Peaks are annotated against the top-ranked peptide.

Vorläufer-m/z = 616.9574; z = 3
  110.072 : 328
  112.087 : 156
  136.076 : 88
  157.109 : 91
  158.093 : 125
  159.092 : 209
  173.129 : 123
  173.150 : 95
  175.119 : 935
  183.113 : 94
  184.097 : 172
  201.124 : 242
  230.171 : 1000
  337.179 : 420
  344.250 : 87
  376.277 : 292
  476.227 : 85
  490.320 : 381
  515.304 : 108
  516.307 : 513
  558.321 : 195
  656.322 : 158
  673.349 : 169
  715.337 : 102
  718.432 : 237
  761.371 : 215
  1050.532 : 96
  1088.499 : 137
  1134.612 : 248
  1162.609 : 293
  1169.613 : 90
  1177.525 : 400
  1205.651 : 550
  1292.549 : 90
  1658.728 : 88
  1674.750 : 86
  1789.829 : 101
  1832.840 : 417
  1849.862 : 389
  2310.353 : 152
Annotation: y1 at 175.12, y3 at 476.23, y5 at 761.37, b3 at 558.32, b4 at 673.35, b4^2 at 337.18, b7 at 1088.50, b11 at 1674.75, y1-18 at 157.11, y1-17 at 158.09, b4-17 at 656.32, imm R-17 at 112.09, imm W at 159.09, cleaved tag at 230.17
Interpretation: (tmt)-RGDDWNDREWDR
Est. probability: 90%
Runners-up: -
Mods: a TMT 6/10/11-plex tag on the N-terminus | Chemical formula: C75[13C]4H114N25[15N]O26 | Calculated mass: 1847.8502 Da | Matched intensity: 41% | Bonds covered: 5 of 11 | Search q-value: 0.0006 | Protein: Serrate RNA effector molecule homolog (SRRT, Q9BXP5) | Location: 34-45 | Organism: Homo sapiens | Measured neutral mass: 1847.850 Da | Residues whose order the peaks leave open: R1-D3, W5-D7, R8-E9, W10-D11

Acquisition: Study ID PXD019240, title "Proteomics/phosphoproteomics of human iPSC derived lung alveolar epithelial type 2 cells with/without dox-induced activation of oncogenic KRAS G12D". The origin of the sample is Homo sapiens. Tryptic digestion, TMT 10-plex labelling of eight samples, pooling, basic reversed-phase HPLC into 12 fractions; each fraction analysed directly for proteome and after phosphopeptide enrichment; HCD on Q Exactive HF-X; MaxQuant/Andromeda peak lists. Sample conditions: strain: iPSC line with NKX2-1 GFP and SFTPC tdTomato reporters; material: iPSC-derived alveolar epithelial type 2 cells; genotype: doxycycline-inducible KRAS G12D in AAVS1; extract: whole proteome; tmt mix: doxycycline vs vehicle. The protease here was trypsin. The peptides were measured on Q Exactive HF-X. Charge deconvolution was applied to those fragments whose charge was readable.